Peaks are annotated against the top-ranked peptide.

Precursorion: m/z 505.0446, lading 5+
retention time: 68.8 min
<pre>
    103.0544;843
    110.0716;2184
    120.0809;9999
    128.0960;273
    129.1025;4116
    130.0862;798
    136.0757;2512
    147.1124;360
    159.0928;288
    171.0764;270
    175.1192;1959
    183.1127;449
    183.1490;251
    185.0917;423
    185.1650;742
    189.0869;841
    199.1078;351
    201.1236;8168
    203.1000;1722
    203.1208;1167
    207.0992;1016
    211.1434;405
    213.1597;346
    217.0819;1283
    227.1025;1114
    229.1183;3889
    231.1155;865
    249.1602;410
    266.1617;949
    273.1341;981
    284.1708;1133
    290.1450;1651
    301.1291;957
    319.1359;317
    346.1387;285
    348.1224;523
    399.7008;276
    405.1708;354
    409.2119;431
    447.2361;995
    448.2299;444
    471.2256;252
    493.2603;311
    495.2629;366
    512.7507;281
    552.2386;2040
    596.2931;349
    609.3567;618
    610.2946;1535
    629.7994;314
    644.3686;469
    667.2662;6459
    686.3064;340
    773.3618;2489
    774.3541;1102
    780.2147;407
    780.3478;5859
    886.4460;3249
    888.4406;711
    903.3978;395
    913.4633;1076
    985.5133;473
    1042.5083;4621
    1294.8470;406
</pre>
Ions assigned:
mz,ion
110.0716,immonium H
120.0809,immonium F
129.1025,y1-H2O
130.0862,y1-NH3
136.0757,immonium Y
147.1124,y1
211.1434,b2-NH3
266.1617,y2-H2O
284.1708,y2
348.1224,internal-SEM
399.7008,b7-H2O++
447.2361,y3
448.2299,b8-H2O++
493.2603,y7++
512.7507,b9-H2O++
610.2946,y4
629.7994,b11-H2O++
773.3618,y5
886.4460,y6
913.4633,b8
985.5133,y7
1042.5083,b9
Top candidate: KVETDKDPEFSEMVLYYYHK
Confidence: fairly high
Runners-up: nothing close
PTMs: none
Formula: C116H169N25O36S
Monoisotopic mass: 2520.1883 Da
Intensity explained: 43%
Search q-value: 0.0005
Protein match: Glutamate dehydrogenase (bb8, Q9VCN3)
Order not shown by the fragments: K1-P8, F10-M13

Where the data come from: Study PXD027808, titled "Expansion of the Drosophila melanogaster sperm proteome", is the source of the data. Source organism: Drosophila melanogaster. Sample details: strain: w1118; material: sperm from seminal vesicles; time: 7 days old; medium: cornmeal medium. Digestion protease: trypsin. What were the spectra measured on? Q Exactive.